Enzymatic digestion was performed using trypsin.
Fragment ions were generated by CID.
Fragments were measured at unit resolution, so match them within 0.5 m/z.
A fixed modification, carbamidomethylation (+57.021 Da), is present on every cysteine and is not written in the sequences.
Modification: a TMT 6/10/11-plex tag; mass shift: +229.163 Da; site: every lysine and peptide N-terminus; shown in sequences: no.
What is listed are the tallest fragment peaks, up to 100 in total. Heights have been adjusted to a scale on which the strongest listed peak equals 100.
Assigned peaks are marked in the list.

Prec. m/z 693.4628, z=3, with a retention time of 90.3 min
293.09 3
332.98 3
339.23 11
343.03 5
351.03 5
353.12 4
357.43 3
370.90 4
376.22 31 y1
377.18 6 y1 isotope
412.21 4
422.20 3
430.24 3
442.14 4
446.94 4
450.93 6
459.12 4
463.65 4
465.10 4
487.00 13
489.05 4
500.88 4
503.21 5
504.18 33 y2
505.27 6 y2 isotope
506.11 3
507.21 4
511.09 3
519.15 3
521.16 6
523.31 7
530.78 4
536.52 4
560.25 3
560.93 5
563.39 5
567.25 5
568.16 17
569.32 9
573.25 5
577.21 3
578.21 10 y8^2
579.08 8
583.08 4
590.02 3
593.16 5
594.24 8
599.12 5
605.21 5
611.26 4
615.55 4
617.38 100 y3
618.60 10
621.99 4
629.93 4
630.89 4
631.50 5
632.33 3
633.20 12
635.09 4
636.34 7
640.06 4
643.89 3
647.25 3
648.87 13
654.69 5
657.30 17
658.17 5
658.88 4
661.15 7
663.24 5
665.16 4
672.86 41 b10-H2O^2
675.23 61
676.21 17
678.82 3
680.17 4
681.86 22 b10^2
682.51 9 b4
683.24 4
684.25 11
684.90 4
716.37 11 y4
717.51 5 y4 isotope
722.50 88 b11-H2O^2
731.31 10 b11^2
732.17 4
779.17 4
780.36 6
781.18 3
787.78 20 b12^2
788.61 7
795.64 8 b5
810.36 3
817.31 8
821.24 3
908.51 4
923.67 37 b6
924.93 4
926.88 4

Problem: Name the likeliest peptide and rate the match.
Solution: ILLLLQPLQTVIQK (0.99)

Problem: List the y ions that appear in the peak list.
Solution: y1, y2, y3, y4 and y8.

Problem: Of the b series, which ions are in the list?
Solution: b4, b5, b6, b10, b11 and b12.

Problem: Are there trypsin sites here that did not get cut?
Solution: There are none.